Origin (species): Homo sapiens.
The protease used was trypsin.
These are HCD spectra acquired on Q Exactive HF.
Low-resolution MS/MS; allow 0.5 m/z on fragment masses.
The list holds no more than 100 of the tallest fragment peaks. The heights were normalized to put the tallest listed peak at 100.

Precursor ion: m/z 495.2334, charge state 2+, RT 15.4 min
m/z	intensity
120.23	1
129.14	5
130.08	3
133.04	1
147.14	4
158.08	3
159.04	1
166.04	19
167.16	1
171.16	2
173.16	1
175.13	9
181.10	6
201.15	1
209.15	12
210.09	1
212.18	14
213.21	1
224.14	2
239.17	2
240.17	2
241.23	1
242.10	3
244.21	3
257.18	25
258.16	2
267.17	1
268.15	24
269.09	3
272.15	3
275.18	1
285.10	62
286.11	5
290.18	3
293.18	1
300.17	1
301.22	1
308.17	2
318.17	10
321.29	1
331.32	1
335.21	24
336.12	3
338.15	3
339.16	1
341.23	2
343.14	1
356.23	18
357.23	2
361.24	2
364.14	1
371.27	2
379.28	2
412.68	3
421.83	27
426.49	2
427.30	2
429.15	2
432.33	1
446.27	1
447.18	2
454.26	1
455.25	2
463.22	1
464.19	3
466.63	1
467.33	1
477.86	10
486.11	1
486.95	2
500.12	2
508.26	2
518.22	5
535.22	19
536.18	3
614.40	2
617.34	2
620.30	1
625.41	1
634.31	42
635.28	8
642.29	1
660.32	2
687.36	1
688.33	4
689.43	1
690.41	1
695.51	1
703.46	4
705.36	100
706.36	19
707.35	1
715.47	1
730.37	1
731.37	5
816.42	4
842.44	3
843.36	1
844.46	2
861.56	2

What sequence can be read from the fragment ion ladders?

Precursor neutral mass is 988.452 Da (m/z 495.2334, charge state 2+).

For the y series, read from the C-terminus and start from water plus a proton (19.018):
y1 175.13: +156.11 = R
y2 335.21: +160.08 = C(+57.02)
y3 464.19: +128.98 = E
y4 535.22: +71.03 = A
y5 634.31: +99.09 = V
y6 705.36: +71.05 = A
y7 842.44: +137.08 = H
Interval from the last y ion to the full peptide (MH+): 147.02 = F

Starting from a proton (1.007), the b series reads from the N-terminus:
b2 285.10: +284.09 = maybe F + H, or H + M(+15.99), or K/Q + R; order not shown
b3 356.23: +71.13 = A

The peptide that matches is FHAVAEC[Carbamidomethyl]R, with a calculated mass of 988.455 Da.

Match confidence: very high, 99%
Assignments: 175.13 = y1, 335.21 = y2, 464.19 = y3, 535.22 = y4, 634.31 = y5, 705.36 = y6, 842.44 = y7, 421.83 = y7++, 285.10 = b2, 356.23 = b3, 158.08 = y1-NH3, 518.22 = y4-NH3, 688.33 = y6-NH3, 338.15 = b3-H2O, 257.18 = a2, 268.15 = y4++ or b2-NH3, 357.23 = b3 M+1, 536.18 = y4 M+1, 635.28 = y5 M+1, 689.43 = y6-NH3 M+1, 706.36 = y6 M+1, 843.36 = y7 M+1